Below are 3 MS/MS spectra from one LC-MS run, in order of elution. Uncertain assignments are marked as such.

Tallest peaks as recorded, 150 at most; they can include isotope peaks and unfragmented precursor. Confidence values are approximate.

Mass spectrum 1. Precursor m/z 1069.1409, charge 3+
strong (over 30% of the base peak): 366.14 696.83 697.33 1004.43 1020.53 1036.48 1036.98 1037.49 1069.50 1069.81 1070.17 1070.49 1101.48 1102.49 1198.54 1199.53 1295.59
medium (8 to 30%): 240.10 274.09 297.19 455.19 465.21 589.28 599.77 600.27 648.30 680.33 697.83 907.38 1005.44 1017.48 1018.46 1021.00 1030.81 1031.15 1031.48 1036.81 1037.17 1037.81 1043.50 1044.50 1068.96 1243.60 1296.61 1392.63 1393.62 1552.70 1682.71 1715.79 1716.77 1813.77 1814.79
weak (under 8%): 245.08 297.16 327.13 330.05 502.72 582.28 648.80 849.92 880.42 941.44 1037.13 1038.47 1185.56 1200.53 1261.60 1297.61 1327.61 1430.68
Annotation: y(4) at 465.21; y(8) at 907.38; y(9) at 1004.43; y(9)++ at 502.72; y(10) at 1101.48; y(11) at 1198.54; y(11)++ at 599.77; y(12) at 1295.59; y(12)++ at 648.30; y(13) at 1392.63; y(13)++ at 696.83; y(19)++ at 1036.48; y(24)++ at 1327.61; b(2) at 240.10; b(3) at 327.13; b(4) at 455.19; b(8) at 880.42; b(16) at 1813.77; b(16)-H3PO4 at 1715.79; ED internal at 245.08; PAK internal at 297.19; PPREEA internal at 680.33; y(11)++ isotope at 600.27; y(12)++ isotope at 648.80; y(13)++ isotope at 697.33; y(13)++ 2nd isotope at 697.83; y(9) isotope at 1005.44; y(19)++ isotope at 1036.98; y(19)++ 2nd isotope at 1037.49; y(10) isotope at 1102.49; y(11) isotope at 1199.53; y(11) 2nd isotope at 1200.53; y(13) isotope at 1393.62
Peptide: [Gln->pyro-Glu]-QQSQPAKESS[Phospho]PPREEAPPPPPPTEDSC[Carbamidomethyl]AK (leaning); or [Gln->pyro-Glu]-QQSQPAKES[Phospho]SPPREEAPPPPPPTEDSC[Carbamidomethyl]AK (doubtful)
Precursor neutral mass: 3204.401 Da

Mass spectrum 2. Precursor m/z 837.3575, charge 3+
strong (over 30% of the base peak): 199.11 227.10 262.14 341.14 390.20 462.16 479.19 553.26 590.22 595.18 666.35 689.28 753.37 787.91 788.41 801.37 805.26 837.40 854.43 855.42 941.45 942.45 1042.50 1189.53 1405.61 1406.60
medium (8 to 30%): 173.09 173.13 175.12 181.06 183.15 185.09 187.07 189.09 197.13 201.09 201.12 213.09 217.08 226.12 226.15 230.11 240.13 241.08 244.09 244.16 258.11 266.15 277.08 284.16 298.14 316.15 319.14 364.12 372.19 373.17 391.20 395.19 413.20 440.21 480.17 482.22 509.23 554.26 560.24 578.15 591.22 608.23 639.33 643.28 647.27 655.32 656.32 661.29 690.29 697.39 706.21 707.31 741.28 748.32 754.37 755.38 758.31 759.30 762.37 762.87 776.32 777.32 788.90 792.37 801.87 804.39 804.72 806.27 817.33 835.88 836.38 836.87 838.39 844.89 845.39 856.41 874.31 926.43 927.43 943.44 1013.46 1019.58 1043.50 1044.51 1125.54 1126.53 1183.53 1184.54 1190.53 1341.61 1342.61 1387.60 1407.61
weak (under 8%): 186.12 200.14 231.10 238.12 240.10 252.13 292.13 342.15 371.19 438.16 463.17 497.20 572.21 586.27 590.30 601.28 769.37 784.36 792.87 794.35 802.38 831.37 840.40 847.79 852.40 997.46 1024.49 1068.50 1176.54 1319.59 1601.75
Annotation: y(2) at 262.14; y(3) at 390.20; y(4) at 553.26; y(5) at 666.35; y(6) at 753.37; y(7) at 854.43; y(8) at 941.45; y(9) at 1042.50; y(10) at 1189.53; y(12) at 1405.61; y(14) at 1601.75; y(14)++ at 801.37; y(15)++ at 844.89; b(5) at 595.18; y(3)-H2O at 372.19; y(3)-NH3 at 373.17; y(9)-H2O at 1024.49; y(10)-CH4SO at 1125.54; y(10)-H2O++ at 586.27; y(12)-CH4SO at 1341.61; y(12)-H2O at 1387.60; y(14)-CH4SO++ at 769.37; y(14)-H2O++ at 792.37; b(5)-H3PO4 at 497.20; b(5)-NH3 at 578.15; b(6)-NH3 at 706.21; b(7)-NH3 at 805.26; VSP-H2O internal at 266.15; VSP internal at 284.16; VSE-H2O internal at 298.14; VSE internal at 316.15; PDQ internal at 341.14; SEM[Oxidation] internal at 364.12; SPVS internal at 371.19; PVSE internal at 413.20; PDQV internal at 440.21; PVSEM[Oxidation] internal at 560.24; PVSEM[Oxidation]T internal at 661.29; PDQ internal isotope at 342.15; y(4) isotope at 554.26; y(6) isotope at 754.37; y(6) 2nd isotope at 755.38; y(14)-H2O++ isotope at 792.87; y(14)++ isotope at 801.87; b(7)-NH3 isotope at 806.27; y(15)++ isotope at 845.39; y(9) isotope at 1043.50; y(9) 2nd isotope at 1044.51; y(10)-CH4SO isotope at 1126.53; y(10) isotope at 1190.53; y(12)-CH4SO isotope at 1342.61; y(12) isotope at 1406.60; y(12) 2nd isotope at 1407.61
Peptide: QSS[Phospho]PDQVSPVSEM[Oxidation]TSTSLYQDK (leaning); or QS[Phospho]SPDQVSPVSEM[Oxidation]TSTSLYQDK (doubtful)
Precursor neutral mass: 2509.051 Da

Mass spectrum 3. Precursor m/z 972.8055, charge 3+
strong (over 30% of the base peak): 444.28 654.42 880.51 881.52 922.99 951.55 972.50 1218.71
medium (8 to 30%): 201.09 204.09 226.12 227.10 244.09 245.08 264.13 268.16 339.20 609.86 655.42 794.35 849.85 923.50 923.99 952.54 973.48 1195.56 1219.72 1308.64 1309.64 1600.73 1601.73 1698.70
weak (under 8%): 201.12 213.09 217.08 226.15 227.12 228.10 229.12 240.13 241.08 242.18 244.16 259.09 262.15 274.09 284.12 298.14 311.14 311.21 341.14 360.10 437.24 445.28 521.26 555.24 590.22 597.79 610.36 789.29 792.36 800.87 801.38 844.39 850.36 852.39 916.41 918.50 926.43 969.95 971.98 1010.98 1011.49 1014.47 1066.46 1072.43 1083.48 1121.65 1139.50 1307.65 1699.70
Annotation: y(4) at 444.28; y(6) at 654.42; y(8) at 880.51; y(9) at 951.55; y(11) at 1121.65; y(12) at 1218.71; y(12)++ at 609.86; b(2) at 201.09; b(10) at 1139.50; b(15) at 1698.70; b(15)++ at 849.85; b(10)-H3PO4++ at 521.26; b(15)-H3PO4 at 1600.73; b(15)-H3PO4++ at 800.87; b(19)-H3PO4++ at 969.95; SL internal at 201.12; DP internal at 213.09; SE internal at 217.08; PE internal at 227.10; LD internal at 229.12; EE-H2O internal at 241.08; DE internal at 245.08; EE internal at 259.09; PGL internal at 268.16; APE internal at 298.14; PGLA internal at 339.20; DED internal at 360.10; PEPL internal at 437.24; PE internal isotope at 228.10; y(4) isotope at 445.28; y(12)++ isotope at 610.36; y(6) isotope at 655.42; y(8) isotope at 881.52; y(12) isotope at 1219.72; b(15)-H3PO4 isotope at 1601.73; b(15) isotope at 1699.70
Peptide: AELKKGS[Phospho]SEESLDEDPGLAPEPLPTVK (tentative); or AELKKGSS[Phospho]EESLDEDPGLAPEPLPTVK (tentative)
Precursor neutral mass: 2915.395 Da

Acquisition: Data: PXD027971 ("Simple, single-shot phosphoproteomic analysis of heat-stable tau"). The study's record names Macaca mulatta and Rattus norvegicus. Sample details: material: dorsolateral prefrontal cortex; time: 19.5 years of age; age group: aged, low tau phosphorylation; extract: heat-stable fraction, TiO2 phosphopeptide enrichment. The protein sample was treated with trypsin for digestion. MS/MS acquired on Q Exactive.